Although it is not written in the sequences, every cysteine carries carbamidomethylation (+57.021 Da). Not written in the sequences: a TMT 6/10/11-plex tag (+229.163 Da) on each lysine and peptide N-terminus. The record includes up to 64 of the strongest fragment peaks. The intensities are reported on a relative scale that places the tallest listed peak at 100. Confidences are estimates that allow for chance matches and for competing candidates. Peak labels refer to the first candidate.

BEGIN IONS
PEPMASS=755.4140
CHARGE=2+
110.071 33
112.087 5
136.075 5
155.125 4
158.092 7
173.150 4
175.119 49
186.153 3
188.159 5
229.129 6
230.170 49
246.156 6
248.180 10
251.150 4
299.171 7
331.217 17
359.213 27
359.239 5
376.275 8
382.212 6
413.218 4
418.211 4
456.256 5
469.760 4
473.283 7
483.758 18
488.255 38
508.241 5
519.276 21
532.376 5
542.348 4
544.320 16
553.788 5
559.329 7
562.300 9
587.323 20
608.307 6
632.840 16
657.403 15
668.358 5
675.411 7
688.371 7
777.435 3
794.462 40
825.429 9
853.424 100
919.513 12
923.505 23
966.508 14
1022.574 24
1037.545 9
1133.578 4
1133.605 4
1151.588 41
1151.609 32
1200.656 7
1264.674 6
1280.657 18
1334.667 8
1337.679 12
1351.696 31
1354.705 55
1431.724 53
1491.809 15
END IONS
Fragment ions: 175.119 is y1 +R, 246.156 is y2 +A, 359.239 is y3 +L, 473.283 is y4 +N, 544.320 is y5 +A, 657.403 is y6 +I, 794.462 is y7 +H, 923.505 is y8 +E, 1022.574 is y9 +V, 1151.609 is y10 +E, 359.213 is b1 +E, 488.255 is b2 +E, 587.323 is b3 +V, 853.424 is b5 +EH, 966.508 is b6 +I, 483.758 is b6(2+), 1037.545 is b7 +A, 519.276 is b7(2+), 1151.588 is b8 +N, 1264.674 is b9 +L, 632.840 is b9(2+), 668.358 is b10(2+) +A, 158.092 is y1-NH3, 229.129 is y2-NH3, 456.256 is y4-NH3, 777.435 is y7-NH3, 1133.605 is y10-H2O, 418.211 is b5-H2O(2+), 1133.578 is b8-H2O, 331.217 is a1, 559.329 is a3, 825.429 is a5, 251.150 is int. HI, 299.171 is int. IAN, 110.071 is imm(H), 112.087 is imm(R-NH3), 230.170 is whole tag
Leading candidate: EEVEHIANLAR
Reliability: 0.99
Formula: C62[13C]4H109N18[15N]O21; Share of listed intensity explained: 69%; Measured neutral mass: 1508.813 Da

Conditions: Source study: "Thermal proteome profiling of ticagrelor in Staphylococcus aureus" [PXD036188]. The sample is from Staphylococcus aureus. Sample details: tmt mix: ticagrelor doses and temperatures (2D thermal proteome profiling). The sample was digested using trypsin. MS/MS acquired on Q Exactive.